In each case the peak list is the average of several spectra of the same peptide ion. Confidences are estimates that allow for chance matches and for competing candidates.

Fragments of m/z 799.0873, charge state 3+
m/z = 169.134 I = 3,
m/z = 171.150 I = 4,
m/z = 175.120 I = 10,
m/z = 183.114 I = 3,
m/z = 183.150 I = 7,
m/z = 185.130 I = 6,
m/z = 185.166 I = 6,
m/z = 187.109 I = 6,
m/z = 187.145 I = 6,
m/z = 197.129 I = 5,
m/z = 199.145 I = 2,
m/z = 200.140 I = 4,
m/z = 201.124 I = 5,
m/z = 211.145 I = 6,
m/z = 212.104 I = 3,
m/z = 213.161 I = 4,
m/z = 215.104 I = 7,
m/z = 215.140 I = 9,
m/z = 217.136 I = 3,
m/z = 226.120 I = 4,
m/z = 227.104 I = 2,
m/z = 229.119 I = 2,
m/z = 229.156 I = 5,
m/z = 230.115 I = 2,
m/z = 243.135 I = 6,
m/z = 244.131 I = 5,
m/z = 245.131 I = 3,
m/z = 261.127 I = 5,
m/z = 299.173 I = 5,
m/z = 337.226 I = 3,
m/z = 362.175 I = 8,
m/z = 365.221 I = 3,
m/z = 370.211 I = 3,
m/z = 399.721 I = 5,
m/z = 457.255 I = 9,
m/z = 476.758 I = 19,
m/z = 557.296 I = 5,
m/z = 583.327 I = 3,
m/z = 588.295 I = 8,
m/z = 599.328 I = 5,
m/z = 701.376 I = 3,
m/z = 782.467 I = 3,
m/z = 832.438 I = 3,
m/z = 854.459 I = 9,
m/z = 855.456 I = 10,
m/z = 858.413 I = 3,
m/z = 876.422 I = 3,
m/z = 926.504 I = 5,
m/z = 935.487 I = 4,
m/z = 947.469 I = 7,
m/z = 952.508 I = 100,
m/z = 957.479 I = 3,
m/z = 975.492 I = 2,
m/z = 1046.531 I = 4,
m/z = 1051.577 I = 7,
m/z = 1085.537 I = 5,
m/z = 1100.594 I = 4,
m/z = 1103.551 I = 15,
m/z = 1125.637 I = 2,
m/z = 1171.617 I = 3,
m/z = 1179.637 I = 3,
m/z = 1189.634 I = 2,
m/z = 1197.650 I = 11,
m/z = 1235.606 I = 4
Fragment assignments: y1 175.120, internal TV-H2O 183.114, internal PL-CO 183.150, internal VS 187.109, a2 187.145, b2-H2O 197.129, internal TV 201.124, internal PL 211.145, internal GGP 212.104, b2 215.140, internal LM-CO 217.136, internal GPA 226.120, internal LM 245.131, internal GLQ 299.173, internal PGPL 365.221, internal AGLQ 370.211, y8²⁺ 399.721, y5 457.255, y10²⁺ 476.758, b5 557.296, y6 588.295, y7 701.376, y9 855.456, b8-H2O 858.413, b8 876.422, y10-NH3 935.487, y10 952.508, b9-H2O 957.479, b9 975.492, b10 1046.531, y11 1051.577, b11-H2O 1085.537, b11 1103.551, y12 1179.637
Assignment: LTENVSMTVAGLQVPGPLMGGPAR, 99%
Matched intensity: 68%; Protein: Cell division protein FtsP (ftsP, P26648)

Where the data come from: Sampled organism(s): Escherichia coli. Fragmentation technique: HCD.